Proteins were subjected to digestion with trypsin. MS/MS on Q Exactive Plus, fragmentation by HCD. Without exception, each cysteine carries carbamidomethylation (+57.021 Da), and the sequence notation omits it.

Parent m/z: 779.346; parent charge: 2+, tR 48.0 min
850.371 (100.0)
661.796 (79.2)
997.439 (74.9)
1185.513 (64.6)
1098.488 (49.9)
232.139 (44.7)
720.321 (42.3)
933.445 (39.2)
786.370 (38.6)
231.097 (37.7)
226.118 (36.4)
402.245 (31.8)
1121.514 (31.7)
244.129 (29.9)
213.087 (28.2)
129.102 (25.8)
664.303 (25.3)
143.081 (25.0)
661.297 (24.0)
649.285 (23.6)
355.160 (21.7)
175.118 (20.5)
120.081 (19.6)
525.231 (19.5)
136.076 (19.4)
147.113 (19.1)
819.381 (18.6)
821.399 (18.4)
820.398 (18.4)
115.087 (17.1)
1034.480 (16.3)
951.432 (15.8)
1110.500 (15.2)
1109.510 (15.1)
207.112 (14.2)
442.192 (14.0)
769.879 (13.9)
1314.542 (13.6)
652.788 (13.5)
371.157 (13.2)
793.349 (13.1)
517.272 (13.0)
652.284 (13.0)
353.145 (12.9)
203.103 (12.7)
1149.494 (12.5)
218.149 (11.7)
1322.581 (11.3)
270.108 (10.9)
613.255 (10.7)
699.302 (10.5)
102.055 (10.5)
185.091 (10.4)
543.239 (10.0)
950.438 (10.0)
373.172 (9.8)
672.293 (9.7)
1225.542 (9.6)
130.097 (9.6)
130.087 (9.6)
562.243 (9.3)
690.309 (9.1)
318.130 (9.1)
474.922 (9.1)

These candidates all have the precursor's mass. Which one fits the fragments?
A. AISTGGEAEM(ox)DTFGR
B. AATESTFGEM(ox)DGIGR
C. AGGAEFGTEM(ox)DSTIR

The peptide is AATESTFGEM(ox)DGIGR (B). Per candidate, the matched b and y ions number 2 for A, 13 for B and 1 for C.

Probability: 0.99
Fragment matches: 102.055 is immonium E, 115.087 is a2, 120.081 is immonium F, 143.081 is b2, 175.118 is y1, 203.103 is TE-CO internal, 213.087 is TE-H2O internal, 226.118 is b3-H2O, 231.097 is TE internal, 232.139 is y2, 244.129 is b3, 318.130 is TES internal, 355.160 is b4-H2O, 373.172 is b4, 402.245 is y4, 442.192 is b5-H2O, 517.272 is y5, 543.239 is b6-H2O, 664.303 is y6, 690.309 is b7-H2O, 699.302 is y13-H2O++, 786.370 is y8-CH4SO, 793.349 is y7, 850.371 is y8, 933.445 is y9-CH4SO, 997.439 is y9, 1098.488 is y10, 1121.514 is y11-CH4SO, 1185.513 is y11